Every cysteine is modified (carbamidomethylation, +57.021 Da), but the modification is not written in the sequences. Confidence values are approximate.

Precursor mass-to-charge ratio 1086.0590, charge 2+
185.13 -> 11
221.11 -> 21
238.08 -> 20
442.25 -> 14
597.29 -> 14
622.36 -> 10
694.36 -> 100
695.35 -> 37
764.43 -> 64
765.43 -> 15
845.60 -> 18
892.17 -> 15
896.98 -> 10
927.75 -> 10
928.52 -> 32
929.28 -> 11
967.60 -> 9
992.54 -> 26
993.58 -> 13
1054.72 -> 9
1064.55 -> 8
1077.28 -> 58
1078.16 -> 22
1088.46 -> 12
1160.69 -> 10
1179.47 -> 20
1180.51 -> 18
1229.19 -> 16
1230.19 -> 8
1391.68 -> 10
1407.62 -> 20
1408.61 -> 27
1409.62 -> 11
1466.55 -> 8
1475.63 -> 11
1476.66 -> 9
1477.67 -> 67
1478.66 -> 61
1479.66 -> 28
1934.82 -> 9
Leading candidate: unidentified
Precursor neutral mass: 2170.103 Da

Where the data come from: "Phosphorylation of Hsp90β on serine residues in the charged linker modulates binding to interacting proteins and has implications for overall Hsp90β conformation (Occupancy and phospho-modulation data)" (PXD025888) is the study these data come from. Sample species: Homo sapiens. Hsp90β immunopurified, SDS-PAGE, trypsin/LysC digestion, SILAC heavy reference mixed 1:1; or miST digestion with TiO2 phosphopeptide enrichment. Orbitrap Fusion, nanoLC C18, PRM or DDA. Note that the instrument was Orbitrap Fusion. Fragment tolerance: 0.5 m/z.